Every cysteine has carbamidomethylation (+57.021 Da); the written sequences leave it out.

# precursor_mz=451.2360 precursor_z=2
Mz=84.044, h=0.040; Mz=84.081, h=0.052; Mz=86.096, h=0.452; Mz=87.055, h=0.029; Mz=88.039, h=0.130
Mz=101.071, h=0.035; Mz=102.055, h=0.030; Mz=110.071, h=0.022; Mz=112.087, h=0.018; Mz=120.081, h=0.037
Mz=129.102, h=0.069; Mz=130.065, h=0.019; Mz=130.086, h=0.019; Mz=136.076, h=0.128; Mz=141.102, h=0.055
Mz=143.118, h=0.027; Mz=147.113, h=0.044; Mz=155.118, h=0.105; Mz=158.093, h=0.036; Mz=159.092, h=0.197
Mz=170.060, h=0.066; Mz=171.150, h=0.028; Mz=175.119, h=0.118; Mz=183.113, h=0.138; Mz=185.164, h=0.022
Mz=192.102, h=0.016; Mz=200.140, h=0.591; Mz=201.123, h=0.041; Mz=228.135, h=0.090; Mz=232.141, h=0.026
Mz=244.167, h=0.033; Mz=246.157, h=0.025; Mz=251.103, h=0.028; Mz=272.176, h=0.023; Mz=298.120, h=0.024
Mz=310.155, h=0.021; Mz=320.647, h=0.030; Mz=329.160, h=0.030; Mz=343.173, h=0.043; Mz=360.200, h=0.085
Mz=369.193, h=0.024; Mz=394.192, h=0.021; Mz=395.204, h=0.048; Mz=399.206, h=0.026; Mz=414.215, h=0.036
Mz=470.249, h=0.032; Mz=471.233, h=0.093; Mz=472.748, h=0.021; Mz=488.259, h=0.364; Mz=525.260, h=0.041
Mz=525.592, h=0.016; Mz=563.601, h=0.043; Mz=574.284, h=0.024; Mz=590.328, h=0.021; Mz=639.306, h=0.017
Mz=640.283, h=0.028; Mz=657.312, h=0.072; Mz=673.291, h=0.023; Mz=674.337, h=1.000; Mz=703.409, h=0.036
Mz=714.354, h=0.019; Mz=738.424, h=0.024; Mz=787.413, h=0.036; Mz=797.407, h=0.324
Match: NLWQNAR (99%)
Mods: none
Chemical formula: C39H60N14O11
Bonds covered: 5 of 6
Protein: Peptidase, M28 family protein (TGME49_225850, S8F0T7)
Residues: 1148-1154
Protein's organism: Toxoplasma gondii
Measured neutral mass: 900.457 Da
Residues the ladder does not order: N1-L2
Fragment matches:
m/z 84.04: immonium Q-NH3
m/z 86.10: immonium L/I
m/z 87.06: a1
m/z 101.07: immonium Q
m/z 112.09: immonium R-NH3
m/z 158.09: y1-NH3
m/z 159.09: immonium W
m/z 175.12: y1
m/z 200.14: a2
m/z 228.14: b2
m/z 246.16: y2
m/z 329.16: y5-NH3++
m/z 343.17: y3-NH3
m/z 360.20: y3
m/z 414.22: b3
m/z 470.25: y4-H2O
m/z 471.23: y4-NH3
m/z 488.26: y4
m/z 657.31: y5-NH3
m/z 674.34: y5

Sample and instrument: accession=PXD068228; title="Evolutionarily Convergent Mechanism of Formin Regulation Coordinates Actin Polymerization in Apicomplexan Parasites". Source species: Toxoplasma gondii ME49. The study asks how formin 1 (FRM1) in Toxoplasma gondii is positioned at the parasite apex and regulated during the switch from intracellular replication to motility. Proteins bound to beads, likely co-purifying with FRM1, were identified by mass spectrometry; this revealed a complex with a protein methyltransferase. The proteins had been digested by trypsin. MS/MS acquired on Orbitrap Eclipse.